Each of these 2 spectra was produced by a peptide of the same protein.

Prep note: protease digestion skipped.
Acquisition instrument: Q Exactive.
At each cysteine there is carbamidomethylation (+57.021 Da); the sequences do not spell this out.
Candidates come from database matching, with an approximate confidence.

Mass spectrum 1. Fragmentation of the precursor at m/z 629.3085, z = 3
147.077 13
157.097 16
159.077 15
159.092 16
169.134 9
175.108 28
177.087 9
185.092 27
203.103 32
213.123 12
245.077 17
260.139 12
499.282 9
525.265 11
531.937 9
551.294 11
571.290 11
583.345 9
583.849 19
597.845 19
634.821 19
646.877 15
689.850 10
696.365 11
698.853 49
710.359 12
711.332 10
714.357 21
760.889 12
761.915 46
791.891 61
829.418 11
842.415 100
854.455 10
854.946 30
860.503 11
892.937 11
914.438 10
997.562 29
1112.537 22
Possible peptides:
- TTTWQRPTAEYVRNY - 90%
Peaks accounted for: 551.29 (y4) | 714.36 (y5) | 914.44 (y7) | 1112.54 (y9) | 634.82 (y10++) | 698.85 (y11++) | 791.89 (y12++) | 842.42 (y13++) | 892.94 (y14++) | 203.10 (b2) | 689.85 (y11-H2O++) | 185.09 (b2-H2O) | 175.11 (a2) | 159.09 (imm(W))

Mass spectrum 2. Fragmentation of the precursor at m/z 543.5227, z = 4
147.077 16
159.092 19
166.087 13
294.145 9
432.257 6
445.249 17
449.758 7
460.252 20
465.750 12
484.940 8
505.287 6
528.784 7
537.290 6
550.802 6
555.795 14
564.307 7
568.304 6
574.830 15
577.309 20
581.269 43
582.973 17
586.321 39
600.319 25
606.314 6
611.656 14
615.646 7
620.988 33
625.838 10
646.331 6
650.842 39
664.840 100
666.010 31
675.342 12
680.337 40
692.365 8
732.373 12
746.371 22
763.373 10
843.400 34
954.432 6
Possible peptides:
- RTTTWQRPTAEYVRNYE - 99%
Peaks accounted for: 581.27 (y4) | 680.34 (y5) | 843.40 (y6) | 763.37 (y12++) | 460.25 (b4) | 646.33 (b5) | 465.75 (b7++) | 600.32 (b10++) | 664.84 (b11++) | 746.37 (b12++) | 582.97 (b14+++) | 620.99 (b15+++) | 675.34 (b16+++) | 954.43 (y7-H2O) | 555.80 (b9-H2O++) | 432.26 (a4) | 159.09 (imm(W))

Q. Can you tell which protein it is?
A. NEDD4-like E3 ubiquitin-protein ligase WWP2 (Wwp2, Q9DBH0, Mus musculus).

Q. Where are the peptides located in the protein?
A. RTTTWQRPTAEYVRNYE (354-370), TTTWQRPTAEYVRNY (355-369).

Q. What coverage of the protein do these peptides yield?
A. Coverage 2% (17/870 residues).